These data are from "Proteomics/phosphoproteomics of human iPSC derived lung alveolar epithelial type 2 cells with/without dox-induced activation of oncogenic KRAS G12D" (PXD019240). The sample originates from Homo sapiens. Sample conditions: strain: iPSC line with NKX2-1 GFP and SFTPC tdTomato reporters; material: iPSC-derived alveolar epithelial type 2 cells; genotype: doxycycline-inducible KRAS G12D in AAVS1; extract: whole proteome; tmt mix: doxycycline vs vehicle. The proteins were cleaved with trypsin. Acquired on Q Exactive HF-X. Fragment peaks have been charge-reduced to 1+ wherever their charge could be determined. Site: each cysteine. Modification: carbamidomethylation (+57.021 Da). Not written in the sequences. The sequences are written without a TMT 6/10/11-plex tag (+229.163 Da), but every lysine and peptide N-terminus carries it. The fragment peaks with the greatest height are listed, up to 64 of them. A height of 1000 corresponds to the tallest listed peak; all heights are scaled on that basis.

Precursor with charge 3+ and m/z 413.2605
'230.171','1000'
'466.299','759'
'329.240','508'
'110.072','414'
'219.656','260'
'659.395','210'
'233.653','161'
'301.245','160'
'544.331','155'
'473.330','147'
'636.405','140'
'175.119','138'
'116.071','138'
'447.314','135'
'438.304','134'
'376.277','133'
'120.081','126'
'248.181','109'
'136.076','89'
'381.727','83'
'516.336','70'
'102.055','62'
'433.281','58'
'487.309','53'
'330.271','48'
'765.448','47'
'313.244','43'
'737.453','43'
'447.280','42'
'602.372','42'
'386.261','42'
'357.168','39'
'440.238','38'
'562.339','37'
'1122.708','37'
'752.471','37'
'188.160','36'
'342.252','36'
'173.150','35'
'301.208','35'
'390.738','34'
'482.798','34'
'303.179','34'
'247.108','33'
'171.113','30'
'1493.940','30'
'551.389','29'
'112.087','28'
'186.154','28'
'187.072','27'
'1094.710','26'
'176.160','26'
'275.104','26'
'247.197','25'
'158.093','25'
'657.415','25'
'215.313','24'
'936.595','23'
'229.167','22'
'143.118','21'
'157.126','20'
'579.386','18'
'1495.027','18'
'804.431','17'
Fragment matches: y1 +P at 116.07, y2 +K at 473.33, y3 +E at 602.37, y4 +G at 659.40, b1 +V at 329.24, b2 +H at 466.30, b2^2 at 233.65, b3 +I at 579.39, b4 +G at 636.41, b5 +E at 765.45, b6 +K at 1122.71, a1 at 301.25, a2 at 438.30, a3 at 551.39, a5 at 737.45, a6 at 1094.71, int IG-CO at 143.12, int IG at 171.11, int GE at 187.07, int EK at 487.31, int GEK at 544.33, int IGEK at 657.42, immonium E at 102.06, immonium H at 110.07, intact tag at 230.17
Shortlist: {"VHIGEKP": "50%", "VHLGEKP": "50%"}
I/L variants: identical fragment masses.